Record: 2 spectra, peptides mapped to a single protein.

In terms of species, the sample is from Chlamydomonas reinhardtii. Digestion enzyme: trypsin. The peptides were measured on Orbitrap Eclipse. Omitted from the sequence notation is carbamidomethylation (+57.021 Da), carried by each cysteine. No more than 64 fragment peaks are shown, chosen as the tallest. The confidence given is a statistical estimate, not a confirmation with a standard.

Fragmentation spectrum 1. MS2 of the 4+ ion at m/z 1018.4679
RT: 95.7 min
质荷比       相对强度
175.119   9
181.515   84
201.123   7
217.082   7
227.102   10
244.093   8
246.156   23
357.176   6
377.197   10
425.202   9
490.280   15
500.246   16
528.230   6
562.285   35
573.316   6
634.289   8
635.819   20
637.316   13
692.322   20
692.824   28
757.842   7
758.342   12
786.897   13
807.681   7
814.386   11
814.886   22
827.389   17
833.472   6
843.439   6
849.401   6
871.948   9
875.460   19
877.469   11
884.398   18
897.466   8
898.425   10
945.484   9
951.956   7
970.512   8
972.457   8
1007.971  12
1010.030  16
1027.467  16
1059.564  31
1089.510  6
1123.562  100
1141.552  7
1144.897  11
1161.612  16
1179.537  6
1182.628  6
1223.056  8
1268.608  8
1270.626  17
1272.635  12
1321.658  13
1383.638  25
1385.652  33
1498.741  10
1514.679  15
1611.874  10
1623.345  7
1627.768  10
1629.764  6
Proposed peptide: SLGQNPTEAELQDMISEVDADGNGTIDFPEFLM(ox)LMAR
Certainty: very strong, 99%
Peak assignments:
* 175.119 = y1 +R
* 246.156 = y2 +A
* 377.197 = y3 +M
* 490.280 = y4 +L
* 637.316 = y5 +M(ox)
* 897.466 = y7 +FL
* 1123.562 = y9 +PE
* 562.285 = y9(2+)
* 1270.626 = y10 +F
* 635.819 = y10(2+)
* 1385.652 = y11 +D
* 1498.741 = y12 +I
* 201.123 = b2 +SL
* 500.246 = b5 +GQN
* 827.389 = b8 +PTE
* 898.425 = b9 +A
* 1027.467 = b10 +E
* 1268.608 = b12 +LQ
* 1383.638 = b13 +D
* 1514.679 = b14 +M
* 1627.768 = b15 +I
* 573.316 = y5-CH4SO
* 833.472 = y7-CH4SO
* 1059.564 = y9-CH4SO
* 1321.658 = y11-CH4SO
* 217.082 = internal SE
* 227.102 = internal PE
* 244.093 = internal QD
* 357.176 = internal LQD
* 528.230 = internal PTEAE
* 634.289 = internal PEFLM(ox)

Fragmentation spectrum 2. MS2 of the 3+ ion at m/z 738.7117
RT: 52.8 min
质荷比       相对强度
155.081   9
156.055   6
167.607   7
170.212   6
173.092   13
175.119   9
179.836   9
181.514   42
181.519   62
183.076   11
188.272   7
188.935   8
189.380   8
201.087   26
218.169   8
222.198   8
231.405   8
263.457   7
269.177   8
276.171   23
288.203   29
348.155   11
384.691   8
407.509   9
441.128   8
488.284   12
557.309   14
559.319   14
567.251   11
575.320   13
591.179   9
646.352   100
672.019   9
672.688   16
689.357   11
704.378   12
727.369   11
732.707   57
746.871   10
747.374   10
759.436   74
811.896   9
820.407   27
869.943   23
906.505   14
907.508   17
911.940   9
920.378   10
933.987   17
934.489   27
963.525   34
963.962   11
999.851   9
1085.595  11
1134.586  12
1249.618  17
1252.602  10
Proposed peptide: EAFKVFDKDGNGFISAAELR
Certainty: very strong, 99%
Peak assignments:
* 175.119 = y1 +R
* 288.203 = y2 +L
* 488.284 = y4 +AE
* 559.319 = y5 +A
* 646.352 = y6 +S
* 759.436 = y7 +I
* 906.505 = y8 +F
* 963.525 = y9 +G
* 1134.586 = y11 +GN
* 1249.618 = y12 +D
* 689.357 = y13(2+) +K
* 746.871 = y14(2+) +D
* 820.407 = y15(2+) +F
* 869.943 = y16(2+) +V
* 933.987 = y17(2+) +K
* 672.019 = y18(3+) +F
* 201.087 = b2 +EA
* 348.155 = b3 +F
* 575.320 = b5 +KV
* 963.962 = b18(2+)
* 811.896 = y15-NH3(2+)
* 183.076 = b2-H2O
* 557.309 = b5-H2O
* 704.378 = b6-H2O
* 173.092 = a2
* 732.707 = parent-H2O(3+)
* 276.171 = internal FK
* 747.374 = y14(2+) 13C
* 934.489 = y17(2+) 13C

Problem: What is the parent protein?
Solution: Calmodulin (P04352).

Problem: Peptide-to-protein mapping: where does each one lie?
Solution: SLGQNPTEAELQDMISEVDADGNGTIDFPEFLMLMAR (42-78), EAFKVFDKDGNGFISAAELR (91-110).

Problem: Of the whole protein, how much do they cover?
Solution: 57/163 residues (35%).